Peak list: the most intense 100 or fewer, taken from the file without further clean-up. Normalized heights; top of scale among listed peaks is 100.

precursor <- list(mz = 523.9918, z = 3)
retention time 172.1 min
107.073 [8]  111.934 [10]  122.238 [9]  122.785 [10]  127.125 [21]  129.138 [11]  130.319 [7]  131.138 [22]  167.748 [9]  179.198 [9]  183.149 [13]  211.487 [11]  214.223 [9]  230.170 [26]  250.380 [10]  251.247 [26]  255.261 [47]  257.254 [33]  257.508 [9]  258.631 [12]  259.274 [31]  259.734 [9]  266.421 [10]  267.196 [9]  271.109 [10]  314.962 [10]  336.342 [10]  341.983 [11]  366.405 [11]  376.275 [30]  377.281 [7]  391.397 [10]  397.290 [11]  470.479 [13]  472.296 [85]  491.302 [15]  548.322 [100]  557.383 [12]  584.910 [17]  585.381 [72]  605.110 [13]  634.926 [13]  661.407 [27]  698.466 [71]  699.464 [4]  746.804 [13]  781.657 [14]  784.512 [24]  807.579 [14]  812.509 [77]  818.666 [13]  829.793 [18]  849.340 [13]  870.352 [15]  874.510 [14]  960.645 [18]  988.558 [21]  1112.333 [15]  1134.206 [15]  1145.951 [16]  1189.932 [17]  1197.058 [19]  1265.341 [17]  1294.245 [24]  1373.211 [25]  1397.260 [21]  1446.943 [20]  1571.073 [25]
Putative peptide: [TMT6plex]-IELLNPLGDK[TMT6plex], confident, 99%
PTMs: a TMT 6/10/11-plex tag on the N-terminus and a TMT 6/10/11-plex tag on K10
Molecular formula: C66[13C]8H126N14[15N]2O20
Precursor error: -0.5 ppm
Bonds covered: 8 of 9
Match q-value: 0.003
Protein match: Methylmalonyl-CoA epimerase, mitochondrial (MGAL_10B055884, A0A8B6GJD7)
Location: 127-136
Species: Mytilus galloprovincialis
Residues the ladder does not order: I1-E2
Assignments: 548.322 = y3; 472.296 = b2; 812.509 = b5; 585.381 = b3; 698.466 = b4; 376.275 = y1; 661.407 = y4; 230.170 = cleaved tag; 784.512 = a5; 131.138 = tag reporter; 127.125 = tag reporter; 491.302 = y2; 557.383 = a3; 129.138 = tag reporter; 377.281 = y1 M+1; 699.464 = b4 M+1

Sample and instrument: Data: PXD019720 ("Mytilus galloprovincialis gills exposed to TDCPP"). Species: Mytilus galloprovincialis. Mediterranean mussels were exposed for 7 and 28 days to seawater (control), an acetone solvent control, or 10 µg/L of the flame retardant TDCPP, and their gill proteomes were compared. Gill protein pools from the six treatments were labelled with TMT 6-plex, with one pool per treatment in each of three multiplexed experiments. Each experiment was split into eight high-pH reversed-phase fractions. Sample conditions: run type: fraction series; material: gills; mixed conditions: control, solvent control (acetone) and TDCPP 10 µg/L at 7 and 28 days; extract: high pH reversed-phase peptide fraction; fraction: fraction 6. Digestion: trypsin. Instrument used: LTQ Orbitrap Elite.